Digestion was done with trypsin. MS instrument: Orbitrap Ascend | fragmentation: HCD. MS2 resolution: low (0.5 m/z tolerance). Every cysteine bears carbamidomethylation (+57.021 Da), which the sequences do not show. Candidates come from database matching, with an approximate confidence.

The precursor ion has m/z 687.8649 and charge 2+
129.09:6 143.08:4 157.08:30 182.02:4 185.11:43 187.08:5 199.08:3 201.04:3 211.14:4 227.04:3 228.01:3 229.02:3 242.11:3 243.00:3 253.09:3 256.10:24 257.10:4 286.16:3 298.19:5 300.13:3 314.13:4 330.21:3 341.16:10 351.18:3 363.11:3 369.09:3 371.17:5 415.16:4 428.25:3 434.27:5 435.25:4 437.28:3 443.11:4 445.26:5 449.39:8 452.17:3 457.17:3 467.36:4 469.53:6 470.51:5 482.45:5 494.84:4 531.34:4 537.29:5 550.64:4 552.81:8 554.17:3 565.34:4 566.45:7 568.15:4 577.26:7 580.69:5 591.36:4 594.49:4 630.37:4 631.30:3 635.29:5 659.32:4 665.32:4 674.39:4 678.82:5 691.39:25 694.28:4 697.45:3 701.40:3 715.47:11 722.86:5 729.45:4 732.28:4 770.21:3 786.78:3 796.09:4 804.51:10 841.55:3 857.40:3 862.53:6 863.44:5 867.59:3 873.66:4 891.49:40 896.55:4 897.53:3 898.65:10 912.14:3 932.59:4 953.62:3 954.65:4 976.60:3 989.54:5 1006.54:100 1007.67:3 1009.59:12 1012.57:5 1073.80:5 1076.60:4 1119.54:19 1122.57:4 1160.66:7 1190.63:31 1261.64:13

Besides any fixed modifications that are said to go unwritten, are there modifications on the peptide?
Yes, list a heavy SILAC label on R12.

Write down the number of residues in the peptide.
It contains 12 residues.

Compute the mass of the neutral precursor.
The value is 1373.715 Da, the product of (m/z − 1.00728) and 2.

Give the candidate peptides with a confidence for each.
IAAIDSLNQYTR(+10) (0.99)

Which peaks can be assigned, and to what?
286.16: y(2) | 449.39: y(3) | 577.26: y(4) | 691.39: y(5) | 804.51: y(6) | 891.49: y(7) | 1006.54: y(8) | 1119.54: y(9) | 1190.63: y(10) | 1261.64: y(11) | 256.10: b(3) | 351.18: b(4)-H2O | 157.08: a(2) | 341.16: a(4) | 185.11: y(1) or b(2) | 1007.67: y(8) M+1

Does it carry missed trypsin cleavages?
No site was missed.

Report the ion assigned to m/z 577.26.
The m/z 577.26 peak is y(4), meaning the last 4 residues (QYTR), charge 1+.

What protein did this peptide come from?
Kynurenine--oxoglutarate transaminase 3 (KYAT3, Q6YP21), residues 88 to 99.